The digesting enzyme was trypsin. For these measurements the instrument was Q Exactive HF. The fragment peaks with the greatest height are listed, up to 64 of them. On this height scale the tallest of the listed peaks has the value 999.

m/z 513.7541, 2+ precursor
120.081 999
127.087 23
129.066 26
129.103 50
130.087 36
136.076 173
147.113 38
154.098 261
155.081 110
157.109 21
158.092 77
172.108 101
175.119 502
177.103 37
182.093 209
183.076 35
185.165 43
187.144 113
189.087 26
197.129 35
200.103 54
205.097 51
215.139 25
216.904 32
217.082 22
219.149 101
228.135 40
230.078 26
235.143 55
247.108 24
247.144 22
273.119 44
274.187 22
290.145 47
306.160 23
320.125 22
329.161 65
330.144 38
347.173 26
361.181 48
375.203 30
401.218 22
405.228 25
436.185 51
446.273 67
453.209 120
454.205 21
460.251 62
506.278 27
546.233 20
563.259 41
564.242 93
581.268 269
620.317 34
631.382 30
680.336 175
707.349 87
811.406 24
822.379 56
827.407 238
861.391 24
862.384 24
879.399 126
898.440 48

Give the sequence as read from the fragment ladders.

The precursor at m/z 513.7541 with charge 2+ has a neutral mass of 1025.494 Da.

y series (read from the C-terminus; start 19.018, water plus a proton):
y1 175.119: +156.101 = R
y2 290.145: +115.026 = D
y3 453.209: +163.064 = Y
y4 581.268: +128.059 = Q
y5 680.336: +99.068 = V
y6 827.407: +147.071 = F
y7 898.440: +71.033 = A
Whole peptide (MH+) minus the last y ion: 128.06 = Q

b series | from N-terminus | start H+ (1.007):
b2 200.103: +199.096 = a mass that would fit A + Q
b3 347.173: +147.070 = F

Answer: the peptide is QAFVQYDR, with calculated mass 1025.493 Da.

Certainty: 99%
Labelled peaks: 120.081 is immonium F, 136.076 is immonium Y, 157.109 is y1-H2O, 158.092 is y1-NH3, 172.108 is a2, 175.119 is y1, 182.093 is b2-H2O, 183.076 is b2-NH3, 200.103 is b2, 219.149 is FV-CO internal, 228.135 is VQ internal, 247.144 is FV internal, 273.119 is y2-NH3, 290.145 is y2, 329.161 is b3-H2O, 330.144 is b3-NH3, 347.173 is b3, 375.203 is FVQ internal, 436.185 is y3-NH3, 453.209 is y3, 563.259 is y4-H2O, 564.242 is y4-NH3, 581.268 is y4, 680.336 is y5, 827.407 is y6, 898.440 is y7
Further peaks fit a co-eluting peptide: FGDSNTVMR, charge 2, m/z 513.74; its peaks: 205.097 is b2, 306.160 is y2, 320.125 is b3, 405.228 is y3, 506.278 is y4, 620.317 is y5, 707.349 is y6, 822.379 is y7, 879.399 is y8